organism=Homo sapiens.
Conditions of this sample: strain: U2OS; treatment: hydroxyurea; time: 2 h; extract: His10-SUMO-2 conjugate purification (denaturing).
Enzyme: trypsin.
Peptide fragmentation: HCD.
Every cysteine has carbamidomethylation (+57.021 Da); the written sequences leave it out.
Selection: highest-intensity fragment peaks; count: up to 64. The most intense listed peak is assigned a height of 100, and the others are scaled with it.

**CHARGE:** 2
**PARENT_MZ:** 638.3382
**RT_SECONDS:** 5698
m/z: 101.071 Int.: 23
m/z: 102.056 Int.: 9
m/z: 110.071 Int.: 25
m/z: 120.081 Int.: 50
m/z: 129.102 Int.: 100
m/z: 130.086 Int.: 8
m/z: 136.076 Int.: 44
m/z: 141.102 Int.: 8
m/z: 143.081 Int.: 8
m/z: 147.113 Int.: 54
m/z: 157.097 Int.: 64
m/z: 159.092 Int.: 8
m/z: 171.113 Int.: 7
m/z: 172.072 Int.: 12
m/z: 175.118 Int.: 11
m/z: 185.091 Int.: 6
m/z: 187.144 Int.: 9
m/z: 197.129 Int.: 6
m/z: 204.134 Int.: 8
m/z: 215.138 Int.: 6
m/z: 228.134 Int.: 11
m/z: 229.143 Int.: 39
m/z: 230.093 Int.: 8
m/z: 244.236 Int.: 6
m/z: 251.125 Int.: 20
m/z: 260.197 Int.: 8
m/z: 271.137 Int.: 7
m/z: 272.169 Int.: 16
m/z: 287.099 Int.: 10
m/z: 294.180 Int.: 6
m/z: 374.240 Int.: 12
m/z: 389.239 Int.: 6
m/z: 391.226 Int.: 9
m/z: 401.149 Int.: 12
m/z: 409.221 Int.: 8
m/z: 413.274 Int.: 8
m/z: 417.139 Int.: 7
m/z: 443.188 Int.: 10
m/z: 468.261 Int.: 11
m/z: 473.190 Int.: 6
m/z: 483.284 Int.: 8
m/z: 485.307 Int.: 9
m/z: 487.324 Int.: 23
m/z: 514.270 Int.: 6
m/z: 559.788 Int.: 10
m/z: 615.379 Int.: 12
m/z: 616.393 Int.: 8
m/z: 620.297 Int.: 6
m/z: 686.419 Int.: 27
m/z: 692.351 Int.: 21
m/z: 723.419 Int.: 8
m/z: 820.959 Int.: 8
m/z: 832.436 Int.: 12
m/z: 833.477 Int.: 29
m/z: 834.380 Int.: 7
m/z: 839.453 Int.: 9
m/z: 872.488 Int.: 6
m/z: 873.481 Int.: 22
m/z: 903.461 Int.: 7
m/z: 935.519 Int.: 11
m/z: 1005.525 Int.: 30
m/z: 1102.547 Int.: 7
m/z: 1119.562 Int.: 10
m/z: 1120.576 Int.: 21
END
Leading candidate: [Carbamyl]-LNGDFAQLNLK
Estimated probability: 99%
Precursor mass error: -0.0 ppm | Explained intensity: 47% | Bond coverage: 9 of 10 | From protein: Cadherin-2 (CDH2, P19022) | Taxon: Homo sapiens | Neutral mass: 1274.662 Da | Order not shown by the fragments: G3-D4
Peak identities: y1 (147.113) | y2 (260.197) | y3 (374.240) | y4 (487.324) | y5 (615.379) | y6 (686.419) | y9 (1005.525) | b1 (157.097) | b2 (271.137) | b4 (443.188) | y1-NH3 (130.086) | y10-NH3 (1102.547) | a1 (129.102) | internal NG (172.072) | internal LN (228.134) | internal NGD (287.099) | immonium Q (101.071) | immonium F (120.081)